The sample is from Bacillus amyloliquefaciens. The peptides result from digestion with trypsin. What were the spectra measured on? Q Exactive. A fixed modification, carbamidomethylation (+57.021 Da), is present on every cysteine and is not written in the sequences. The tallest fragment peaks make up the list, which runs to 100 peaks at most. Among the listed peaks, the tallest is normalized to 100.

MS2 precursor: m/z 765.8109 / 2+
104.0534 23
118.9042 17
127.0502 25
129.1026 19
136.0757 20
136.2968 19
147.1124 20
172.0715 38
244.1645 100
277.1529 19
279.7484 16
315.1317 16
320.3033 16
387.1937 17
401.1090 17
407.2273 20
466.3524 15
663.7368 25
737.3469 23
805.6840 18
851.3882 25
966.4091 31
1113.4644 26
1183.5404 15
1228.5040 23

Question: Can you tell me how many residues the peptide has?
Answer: The peptide has 14 residues.

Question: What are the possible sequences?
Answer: GNMDFDNGGSEYPK
Est. probability: 0.99
Other contenders: none found

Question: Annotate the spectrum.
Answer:
104.0534 → immonium M
129.1026 → y(1)-H2O+
136.0757 → immonium Y
147.1124 → y(1)+
172.0715 → b(2)+
244.1645 → y(2)+
401.1090 → b(4)-NH3+
407.2273 → y(3)+
737.3469 → y(7)+
851.3882 → y(8)+
966.4091 → y(9)+
1113.4644 → y(10)+
1228.5040 → y(11)+

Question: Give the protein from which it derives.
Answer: Extracellular ribonuclease (bsn, Q03091), residues 173 to 186; it is shared, with other genes numbering 2.